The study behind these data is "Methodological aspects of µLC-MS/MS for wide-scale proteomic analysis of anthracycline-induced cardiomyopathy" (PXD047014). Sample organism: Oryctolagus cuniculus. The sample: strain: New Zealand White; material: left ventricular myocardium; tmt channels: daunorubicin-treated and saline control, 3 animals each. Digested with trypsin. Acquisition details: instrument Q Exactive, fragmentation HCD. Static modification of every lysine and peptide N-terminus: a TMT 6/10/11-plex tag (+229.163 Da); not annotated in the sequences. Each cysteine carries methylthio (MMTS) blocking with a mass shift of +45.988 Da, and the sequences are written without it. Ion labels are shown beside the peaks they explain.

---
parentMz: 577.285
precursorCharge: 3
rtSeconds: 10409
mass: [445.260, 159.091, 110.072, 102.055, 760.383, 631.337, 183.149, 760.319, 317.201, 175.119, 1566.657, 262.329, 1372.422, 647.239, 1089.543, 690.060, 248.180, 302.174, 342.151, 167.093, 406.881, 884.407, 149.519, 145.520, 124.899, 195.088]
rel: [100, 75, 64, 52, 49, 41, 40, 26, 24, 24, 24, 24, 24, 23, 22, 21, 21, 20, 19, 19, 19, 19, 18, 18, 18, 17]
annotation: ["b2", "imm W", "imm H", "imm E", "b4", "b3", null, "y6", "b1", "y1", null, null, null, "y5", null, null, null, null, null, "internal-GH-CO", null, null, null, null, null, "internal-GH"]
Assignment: SQWEPLLEGHCR, probability 99%
Molecular formula: C72[13C]4H117N20[15N]O21S2; Calculated monoisotopic mass: 1728.8279 Da; Matched intensity: 63%; Bonds covered: 7 of 11; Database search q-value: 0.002; Residues whose order the peaks leave open: P5-L6, E8-C11